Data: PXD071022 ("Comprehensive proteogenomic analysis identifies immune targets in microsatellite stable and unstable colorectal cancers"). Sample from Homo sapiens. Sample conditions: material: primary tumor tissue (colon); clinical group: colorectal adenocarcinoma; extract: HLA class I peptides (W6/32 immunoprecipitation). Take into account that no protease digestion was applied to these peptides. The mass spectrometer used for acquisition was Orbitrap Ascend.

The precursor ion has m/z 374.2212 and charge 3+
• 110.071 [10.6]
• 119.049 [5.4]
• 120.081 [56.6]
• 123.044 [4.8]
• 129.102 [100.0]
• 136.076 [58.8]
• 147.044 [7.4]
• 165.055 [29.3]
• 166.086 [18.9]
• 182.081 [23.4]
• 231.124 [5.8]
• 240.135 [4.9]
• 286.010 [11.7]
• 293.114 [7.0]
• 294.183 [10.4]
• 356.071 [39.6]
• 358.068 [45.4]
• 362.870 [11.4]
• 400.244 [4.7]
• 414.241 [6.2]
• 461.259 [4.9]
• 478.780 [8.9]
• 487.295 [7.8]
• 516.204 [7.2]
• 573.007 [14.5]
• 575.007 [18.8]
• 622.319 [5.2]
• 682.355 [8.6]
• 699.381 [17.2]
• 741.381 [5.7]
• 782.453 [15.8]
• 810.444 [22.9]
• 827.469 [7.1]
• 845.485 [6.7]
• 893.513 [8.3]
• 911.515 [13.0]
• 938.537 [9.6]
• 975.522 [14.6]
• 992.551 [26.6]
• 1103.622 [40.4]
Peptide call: KKNKDNVKF
Certainty: 0.99
Monoisotopic mass: 1119.6400 Da; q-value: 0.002; Source protein: Large ribosomal subunit protein eL38 (RPL38, P63173); Protein's organism: Homo sapiens; Neutral mass: 1119.642 Da; Order not fixed by the main ion series: N3-K4, D5-V7
Fragment assignments: 120.081 [immonium F] | 129.102 [b2^2] | 166.086 [y1] | 294.183 [y2] | 414.241 [b7^2] | 622.319 [y5] | 810.444 [b7-NH3] | 827.469 [b7] | 938.537 [b8-NH3] | 975.522 [y8-NH3] | 992.551 [y8]